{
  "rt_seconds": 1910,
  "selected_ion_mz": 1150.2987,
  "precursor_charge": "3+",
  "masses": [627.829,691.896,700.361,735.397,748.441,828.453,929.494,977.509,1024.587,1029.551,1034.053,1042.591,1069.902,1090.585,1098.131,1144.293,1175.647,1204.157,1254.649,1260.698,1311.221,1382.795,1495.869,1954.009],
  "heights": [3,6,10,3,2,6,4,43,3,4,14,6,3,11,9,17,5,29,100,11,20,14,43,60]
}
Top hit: IKEAEEKTLGGILLPSTAQSKPQGGEVVAVGEGR, fairly high, 90%
Elemental formula: C149H254N42O51 | Calculated monoisotopic mass: 3447.8573 Da | Precursor mass error: +4.9 ppm | Bonds covered: 13 of 33 | Protein's organism: Arabidopsis thaliana | Neutral mass: 3447.874 Da
Matched peaks:
- 1254.649: y13
- 1954.009: y20
- 1495.869: b14
- 977.509: y20(2+)
- 1204.157: y25(2+)
- 1311.221: y27(2+)
- 1144.293: precursor-H2O(3+)
- 1382.795: b13
- 1034.053: b20(2+)
- 1090.585: y22(2+)
- 1260.698: y26(2+)
- 700.361: b6
- 1098.131: b21(2+)
- 1042.591: b9
- 828.453: b7
- 691.896: b13(2+)
- 1175.647: y24(2+)
- 929.494: b8
- 1029.551: y11
- 1069.902: y32(3+)
- 627.829: y13(2+)
- 1024.587: b9-H2O
- 735.397: y15(2+)
- 748.441: b14(2+)

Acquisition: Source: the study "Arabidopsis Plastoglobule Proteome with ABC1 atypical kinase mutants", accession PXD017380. The biological material was derived from Arabidopsis thaliana. Sample conditions: strain: Col-0; time: 2.5 weeks growth; medium: soil, 16 hour photoperiod. The protein sample was treated with trypsin for digestion. Measured on Q Exactive.